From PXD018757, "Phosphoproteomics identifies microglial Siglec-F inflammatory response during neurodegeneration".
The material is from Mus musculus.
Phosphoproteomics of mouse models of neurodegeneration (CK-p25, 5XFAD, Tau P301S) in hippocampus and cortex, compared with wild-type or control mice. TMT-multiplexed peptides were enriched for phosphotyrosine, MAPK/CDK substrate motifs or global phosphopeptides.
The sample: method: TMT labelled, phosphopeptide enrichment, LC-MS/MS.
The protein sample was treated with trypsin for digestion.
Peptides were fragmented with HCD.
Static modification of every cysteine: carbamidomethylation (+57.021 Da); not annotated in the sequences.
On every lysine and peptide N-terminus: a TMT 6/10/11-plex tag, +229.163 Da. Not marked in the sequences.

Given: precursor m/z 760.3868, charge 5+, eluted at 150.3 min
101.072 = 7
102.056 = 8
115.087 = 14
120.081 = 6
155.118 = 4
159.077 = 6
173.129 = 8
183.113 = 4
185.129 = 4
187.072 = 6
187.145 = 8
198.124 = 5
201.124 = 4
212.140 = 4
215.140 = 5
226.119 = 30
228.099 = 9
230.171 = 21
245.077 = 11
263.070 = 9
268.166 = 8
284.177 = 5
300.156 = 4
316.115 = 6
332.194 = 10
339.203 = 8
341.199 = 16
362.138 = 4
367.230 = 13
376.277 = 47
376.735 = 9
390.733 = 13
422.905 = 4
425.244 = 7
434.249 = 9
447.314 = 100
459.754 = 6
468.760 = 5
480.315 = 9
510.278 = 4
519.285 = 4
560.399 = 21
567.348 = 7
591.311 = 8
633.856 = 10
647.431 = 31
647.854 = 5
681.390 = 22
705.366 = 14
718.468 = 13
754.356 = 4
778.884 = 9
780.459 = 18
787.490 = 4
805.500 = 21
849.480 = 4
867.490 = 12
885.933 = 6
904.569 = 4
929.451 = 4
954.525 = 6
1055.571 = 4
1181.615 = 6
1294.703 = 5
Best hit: HLSNVSSTGS[Phospho]IDM[Oxidation]VDSPQLATLADEVSASLAK
Confidence in the match: 40%
Next best: HLSNVSST[Phospho]GSIDM[Oxidation]VDSPQLATLADEVSASLAK 30%; HLSNVSS[Phospho]TGSIDM[Oxidation]VDSPQLATLADEVSASLAK 25%
Taxon: Mus musculus
Annotation, assuming the first: y2 447.314, y1 376.277, y4 647.431, internal PQ 226.119, b4 681.390, y3 560.399, tag ion 230.171, y6 805.500, b5 780.459, b4^2 341.199, b12-H3PO4^2 705.366, b1 367.230, b5^2 390.733, y5 718.468, b6 867.490, internal DE 245.077, b4-H2O^2 332.194, b2 480.315, internal DM[Oxidation] 263.070, b13-H3PO4^2 778.884, b6^2 434.249, internal TL-CO 187.145, E immonium 102.056, internal LS-CO 173.129, internal PQL 339.203, b10-H3PO4^2 591.311, b6-H2O^2 425.244, b3 567.348, Q immonium 101.072, b7 954.525, internal AD 187.072, b15-H3PO4^2 885.933, internal TG 159.077, internal ADE 316.115, b10-H3PO4 1181.615, internal TL 215.140, b3^2 284.177, b11-H3PO4^2 647.854, b11-H3PO4 1294.703, b7-H2O^2 468.760, internal PQ-CO 198.124, b16-H3PO4^2 929.451, internal LA 185.129, internal LAD 300.156, b8 1055.571, b6-H2O 849.480, internal LS 201.124, internal LS-H2O 183.113, b8-H2O^2 519.285, y7 904.569, y6-H2O 787.490, b12^2 754.356, internal DM[Oxidation]V 362.138